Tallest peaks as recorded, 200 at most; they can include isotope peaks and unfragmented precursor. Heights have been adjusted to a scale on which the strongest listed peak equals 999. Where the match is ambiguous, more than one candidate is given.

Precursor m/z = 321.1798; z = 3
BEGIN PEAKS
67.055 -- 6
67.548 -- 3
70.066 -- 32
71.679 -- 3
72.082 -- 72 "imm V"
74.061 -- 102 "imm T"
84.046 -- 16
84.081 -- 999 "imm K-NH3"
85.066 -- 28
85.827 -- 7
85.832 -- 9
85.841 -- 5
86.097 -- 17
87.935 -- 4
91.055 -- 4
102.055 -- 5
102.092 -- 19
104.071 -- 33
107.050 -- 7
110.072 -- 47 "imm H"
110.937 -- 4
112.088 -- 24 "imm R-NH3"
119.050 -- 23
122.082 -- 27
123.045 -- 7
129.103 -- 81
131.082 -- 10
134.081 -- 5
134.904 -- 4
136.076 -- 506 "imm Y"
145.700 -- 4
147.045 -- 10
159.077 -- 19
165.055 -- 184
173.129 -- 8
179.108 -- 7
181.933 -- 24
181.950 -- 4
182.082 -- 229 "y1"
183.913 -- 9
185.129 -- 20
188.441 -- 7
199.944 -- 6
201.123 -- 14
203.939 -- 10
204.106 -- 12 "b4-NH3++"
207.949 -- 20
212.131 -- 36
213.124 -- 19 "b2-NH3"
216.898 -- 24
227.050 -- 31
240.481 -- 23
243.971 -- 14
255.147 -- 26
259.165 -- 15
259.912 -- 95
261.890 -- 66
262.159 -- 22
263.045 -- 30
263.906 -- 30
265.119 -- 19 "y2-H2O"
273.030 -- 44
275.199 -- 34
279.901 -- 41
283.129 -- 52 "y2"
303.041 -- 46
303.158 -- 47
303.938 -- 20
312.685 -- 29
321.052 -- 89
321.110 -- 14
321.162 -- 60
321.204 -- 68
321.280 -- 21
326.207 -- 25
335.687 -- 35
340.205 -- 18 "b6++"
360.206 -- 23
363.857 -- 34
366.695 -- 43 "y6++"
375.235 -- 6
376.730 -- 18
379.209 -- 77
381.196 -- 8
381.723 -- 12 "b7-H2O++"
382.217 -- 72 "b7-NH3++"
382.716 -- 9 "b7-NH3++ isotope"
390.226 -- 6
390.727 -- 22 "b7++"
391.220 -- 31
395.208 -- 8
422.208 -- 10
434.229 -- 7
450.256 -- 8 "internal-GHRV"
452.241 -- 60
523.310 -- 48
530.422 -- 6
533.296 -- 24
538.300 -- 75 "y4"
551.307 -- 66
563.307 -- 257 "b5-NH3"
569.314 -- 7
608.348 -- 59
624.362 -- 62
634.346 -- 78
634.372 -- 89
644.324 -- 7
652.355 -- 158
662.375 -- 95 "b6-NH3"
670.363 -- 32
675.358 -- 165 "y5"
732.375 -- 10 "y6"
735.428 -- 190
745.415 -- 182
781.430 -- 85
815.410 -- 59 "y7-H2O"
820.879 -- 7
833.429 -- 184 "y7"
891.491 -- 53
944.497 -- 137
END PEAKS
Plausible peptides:
1. KTGHRVTY, probability 99%
PTMs: none
Formula: C42H68N14O12
Calculated monoisotopic mass: 960.5141 Da
Mass error: +3.6 ppm
Intensity explained: 49%
Bond coverage: 6 of 7
Source protein: Ubiquitin carboxyl-terminal hydrolase 47 (USP47, Q96K76)
Taxon: Homo sapiens
Precursor neutral mass: 960.518 Da
Order not shown by the fragments: R5-V6

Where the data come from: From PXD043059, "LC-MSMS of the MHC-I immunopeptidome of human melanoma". The specimen is from Homo sapiens. The sample: extract: MHC class I immunoprecipitated peptides. No protease step here; the peptides were measured undigested. Acquisition was done on orbitrap.